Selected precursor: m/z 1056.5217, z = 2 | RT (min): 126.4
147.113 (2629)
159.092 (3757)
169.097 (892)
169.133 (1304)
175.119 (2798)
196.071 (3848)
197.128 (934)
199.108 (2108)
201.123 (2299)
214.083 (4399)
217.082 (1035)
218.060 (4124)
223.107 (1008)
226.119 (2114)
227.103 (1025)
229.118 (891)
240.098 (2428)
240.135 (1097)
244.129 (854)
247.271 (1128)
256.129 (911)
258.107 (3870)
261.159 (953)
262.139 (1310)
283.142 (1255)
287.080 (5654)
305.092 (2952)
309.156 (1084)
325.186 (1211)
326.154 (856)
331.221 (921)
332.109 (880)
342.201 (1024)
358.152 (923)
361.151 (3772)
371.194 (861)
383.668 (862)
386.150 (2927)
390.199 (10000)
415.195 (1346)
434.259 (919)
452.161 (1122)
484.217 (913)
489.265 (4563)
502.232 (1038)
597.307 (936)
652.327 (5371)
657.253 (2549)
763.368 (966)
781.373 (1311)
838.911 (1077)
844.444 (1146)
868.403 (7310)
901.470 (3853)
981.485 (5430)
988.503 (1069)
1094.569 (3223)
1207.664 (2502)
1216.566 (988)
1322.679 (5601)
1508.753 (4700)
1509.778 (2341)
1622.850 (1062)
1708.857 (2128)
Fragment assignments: y(1) 147.11; y(2) 262.14; y(4) 390.20; y(5) 489.27; y(6) 652.33; y(7) 781.37; y(8) 868.40; y(9) 981.49; y(10) 1094.57; y(11) 1207.66; y(12) 1322.68; y(13) 1508.75; y(15) 1708.86; b(2) 218.06; b(3) 305.09; y(2)-H2O 244.13; y(7)-H2O 763.37; b(3)-H2O 287.08; b(4)-H2O 386.15; int(SL) 201.12; int(SE) 217.08; int(DL) 229.12; int(DLL) 342.20; int(LWD) 415.20; int(SLWD) 502.23; Imm-W 159.09
Candidate: GC(cam)SVSLWDLLLSEYVGADK
Conf.: 99%
Also possible: none in contention
Mods: carbamidomethylation on C2; Molecular formula: C94H146N22O31S; Matched intensity: 58%; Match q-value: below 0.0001; Protein: Epiplakin (EPPK1, P58107); Neutral mass: 2111.029 Da; Stretches of unproven order: G1-C2, S5-L6, G16-A17

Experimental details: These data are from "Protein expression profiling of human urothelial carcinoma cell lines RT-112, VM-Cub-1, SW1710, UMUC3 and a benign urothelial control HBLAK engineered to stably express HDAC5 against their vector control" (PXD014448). Taxonomy: Homo sapiens. The sample: strain: RT-112; material: cultured cells; genotype: empty vector control; health: urothelial carcinoma; medium: DMEM GlutaMAX with 10% fetal calf serum. The sample was digested using trypsin. MS instrument: Q Exactive | fragmentation: HCD.